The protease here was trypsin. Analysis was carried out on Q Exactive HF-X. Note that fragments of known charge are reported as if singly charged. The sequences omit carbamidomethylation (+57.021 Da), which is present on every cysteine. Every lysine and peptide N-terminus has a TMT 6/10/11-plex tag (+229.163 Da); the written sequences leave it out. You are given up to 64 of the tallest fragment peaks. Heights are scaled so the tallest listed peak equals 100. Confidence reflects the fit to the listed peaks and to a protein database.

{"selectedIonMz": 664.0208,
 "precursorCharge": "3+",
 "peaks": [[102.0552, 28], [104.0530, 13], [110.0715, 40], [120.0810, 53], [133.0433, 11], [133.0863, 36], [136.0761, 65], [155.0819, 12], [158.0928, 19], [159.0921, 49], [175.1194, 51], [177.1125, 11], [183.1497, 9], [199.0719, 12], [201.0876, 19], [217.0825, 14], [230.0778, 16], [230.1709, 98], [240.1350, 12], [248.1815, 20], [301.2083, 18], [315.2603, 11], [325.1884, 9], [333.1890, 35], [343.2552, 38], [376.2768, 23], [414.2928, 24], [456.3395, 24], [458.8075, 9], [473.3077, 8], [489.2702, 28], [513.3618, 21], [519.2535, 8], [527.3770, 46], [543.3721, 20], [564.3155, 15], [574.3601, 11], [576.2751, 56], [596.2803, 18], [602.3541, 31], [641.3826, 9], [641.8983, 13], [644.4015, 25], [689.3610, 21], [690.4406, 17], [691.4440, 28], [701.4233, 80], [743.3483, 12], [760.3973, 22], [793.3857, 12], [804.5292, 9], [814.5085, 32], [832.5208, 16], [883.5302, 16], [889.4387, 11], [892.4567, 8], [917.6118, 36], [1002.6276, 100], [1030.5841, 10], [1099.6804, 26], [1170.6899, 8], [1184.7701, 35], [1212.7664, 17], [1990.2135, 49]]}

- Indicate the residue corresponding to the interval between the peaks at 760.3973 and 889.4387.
  Gap of 129.0414 observed, consistent with residue mass 129.0426 for glutamate (E).

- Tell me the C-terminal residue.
  Arginine, written R.

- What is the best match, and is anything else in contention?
  LLGMGLSEAEAIGADSAR (very high)

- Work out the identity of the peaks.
  175.1194 -> y1 +R; 333.1890 -> y3 +SA; 519.2535 -> y5 +AD; 576.2751 -> y6 +G; 689.3610 -> y7 +I; 760.3973 -> y8 +A; 889.4387 -> y9 +E; 343.2552 -> b1 +L; 456.3395 -> b2 +L; 513.3618 -> b3 +G; 644.4015 -> b4 +M; 701.4233 -> b5 +G; 814.5085 -> b6 +L; 1030.5841 -> b8 +SE; 158.0928 -> y1-17; 883.5302 -> b7-18; 315.2603 -> a1; 102.0552 -> Imm-E; 104.0530 -> Imm-M; 230.1709 -> whole tag

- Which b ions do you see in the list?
  b1, b2, b3, b4, b5, b6 and b8.